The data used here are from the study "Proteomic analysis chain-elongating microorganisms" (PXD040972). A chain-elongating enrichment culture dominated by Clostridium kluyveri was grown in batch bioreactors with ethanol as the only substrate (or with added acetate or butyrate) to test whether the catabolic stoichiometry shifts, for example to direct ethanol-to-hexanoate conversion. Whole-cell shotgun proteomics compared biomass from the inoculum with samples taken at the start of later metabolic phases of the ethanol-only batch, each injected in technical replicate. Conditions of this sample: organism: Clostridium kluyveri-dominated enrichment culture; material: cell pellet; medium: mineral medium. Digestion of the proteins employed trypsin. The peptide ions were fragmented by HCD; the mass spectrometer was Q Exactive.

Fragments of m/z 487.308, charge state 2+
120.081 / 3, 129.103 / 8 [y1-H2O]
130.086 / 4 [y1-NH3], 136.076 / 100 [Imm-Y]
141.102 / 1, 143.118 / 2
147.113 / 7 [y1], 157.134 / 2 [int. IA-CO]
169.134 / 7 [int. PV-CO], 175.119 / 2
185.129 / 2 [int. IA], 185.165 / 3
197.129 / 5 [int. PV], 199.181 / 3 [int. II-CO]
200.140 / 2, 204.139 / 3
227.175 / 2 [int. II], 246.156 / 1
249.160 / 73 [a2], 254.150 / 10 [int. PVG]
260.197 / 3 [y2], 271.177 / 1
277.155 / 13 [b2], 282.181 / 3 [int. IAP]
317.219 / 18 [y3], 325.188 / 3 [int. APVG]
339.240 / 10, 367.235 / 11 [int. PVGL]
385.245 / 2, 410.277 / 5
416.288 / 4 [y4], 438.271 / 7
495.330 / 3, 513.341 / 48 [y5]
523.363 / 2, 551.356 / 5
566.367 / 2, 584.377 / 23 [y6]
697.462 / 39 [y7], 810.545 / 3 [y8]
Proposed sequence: YIIAPVGLK
Confidence: high, 99%
Mods: none
Calculated monoisotopic mass: 972.6008 Da
Share of listed intensity explained: 88%
Bonds covered: 8 of 8
Measured neutral mass: 972.601 Da